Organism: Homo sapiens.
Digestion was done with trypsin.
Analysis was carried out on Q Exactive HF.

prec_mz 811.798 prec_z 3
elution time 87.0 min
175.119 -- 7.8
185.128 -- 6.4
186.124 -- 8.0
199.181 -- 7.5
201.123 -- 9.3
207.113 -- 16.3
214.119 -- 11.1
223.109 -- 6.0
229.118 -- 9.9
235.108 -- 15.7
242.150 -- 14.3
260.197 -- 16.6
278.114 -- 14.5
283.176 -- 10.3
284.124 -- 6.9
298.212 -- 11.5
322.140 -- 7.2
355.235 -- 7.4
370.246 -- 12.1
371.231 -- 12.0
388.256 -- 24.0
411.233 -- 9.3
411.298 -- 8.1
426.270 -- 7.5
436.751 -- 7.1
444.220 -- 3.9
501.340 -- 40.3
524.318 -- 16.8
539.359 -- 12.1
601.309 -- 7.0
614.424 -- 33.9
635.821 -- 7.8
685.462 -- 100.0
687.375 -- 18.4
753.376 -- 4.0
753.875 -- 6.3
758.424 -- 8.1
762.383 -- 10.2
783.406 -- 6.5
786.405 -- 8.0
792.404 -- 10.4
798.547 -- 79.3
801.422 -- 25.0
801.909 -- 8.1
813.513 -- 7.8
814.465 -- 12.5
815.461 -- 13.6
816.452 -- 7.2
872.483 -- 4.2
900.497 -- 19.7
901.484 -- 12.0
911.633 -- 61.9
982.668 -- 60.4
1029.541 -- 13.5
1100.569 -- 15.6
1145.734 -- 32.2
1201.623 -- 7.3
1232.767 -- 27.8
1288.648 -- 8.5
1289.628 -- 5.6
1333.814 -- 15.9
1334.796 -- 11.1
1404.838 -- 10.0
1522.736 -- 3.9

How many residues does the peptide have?
22 amino acid residues.

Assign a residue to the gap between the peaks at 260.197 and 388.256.
The spacing of 128.059 matches glutamine (Q), whose residue mass is 128.059.

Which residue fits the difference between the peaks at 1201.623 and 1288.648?
A gap of 87.025 fits serine (S), residue mass 87.032.

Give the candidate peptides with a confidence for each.
PGKQLYNVEATSYALLALLQLK
How sure: 99%

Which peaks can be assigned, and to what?
185.128	internal-AL
186.124	internal-GK
201.123	internal-VE-CO
207.113	internal-YA-CO
214.119	internal-NV
229.118	internal-VE
235.108	internal-YA
242.150	internal-QL
260.197	y2
278.114	internal-YN
283.176	b3
298.212	internal-ALL
322.140	internal-SYA
355.235	internal-LLQ
370.246	y3-H2O
371.231	y3-NH3
388.256	y3
411.233	b4
411.298	internal-LLAL
426.270	internal-ALLQ
501.340	y4
524.318	b5
601.309	b11 2+
614.424	y5
635.821	b12-H2O 2+
685.462	y6
687.375	b6
753.376	b14-NH3 2+
753.875	b14-NH3 2+ 13C
783.406	b7-H2O
798.547	y7
801.422	b7
900.497	b8
901.484	b17-H2O 2+
911.633	y8
982.668	y9
1029.541	b9
1100.569	b10
1145.734	y10
1201.623	b11
1232.767	y11
1288.648	b12
1333.814	y12
1404.838	y13
1522.736	b14

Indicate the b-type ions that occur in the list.
b3, b4, b5, b6, b7, b8, b9, b10, b11, b12 and b14.